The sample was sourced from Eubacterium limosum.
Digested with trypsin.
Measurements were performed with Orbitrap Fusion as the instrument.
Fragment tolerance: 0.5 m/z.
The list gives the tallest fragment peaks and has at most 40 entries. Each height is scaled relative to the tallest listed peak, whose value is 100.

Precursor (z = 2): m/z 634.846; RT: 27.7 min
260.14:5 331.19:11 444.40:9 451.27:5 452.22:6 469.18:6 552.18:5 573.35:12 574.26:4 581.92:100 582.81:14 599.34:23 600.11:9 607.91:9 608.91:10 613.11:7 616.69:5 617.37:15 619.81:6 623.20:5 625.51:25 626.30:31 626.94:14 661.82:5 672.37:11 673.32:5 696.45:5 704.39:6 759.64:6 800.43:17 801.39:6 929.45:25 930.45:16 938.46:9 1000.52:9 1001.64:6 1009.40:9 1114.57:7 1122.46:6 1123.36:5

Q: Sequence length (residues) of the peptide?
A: 12 residues long.

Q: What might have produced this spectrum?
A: GPNAEQVEIALK (confidence 99%)

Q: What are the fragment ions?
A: 626.30 prec-H2O++; 929.45 y8; 800.43 y7; 930.45 y8 iso1; 573.35 y5; 672.37 y6; 331.19 y3; 1000.52 y9; 1009.40 b10; 444.40 y4; 938.46 b9; 1114.57 y10; 801.39 y7 iso1; 1122.46 b11; 469.18 b5; 452.22 b5-NH3; 1001.64 y9 iso1; 1123.36 b11 iso1; 451.27 b5-H2O; 260.14 y2; 696.45 b7; 673.32 y6 iso1; 574.26 y5 iso1

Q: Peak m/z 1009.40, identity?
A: The peak at m/z 1009.40 comes from b10, that is, the first 10 residues (GPNAEQVEIA), charge 1+.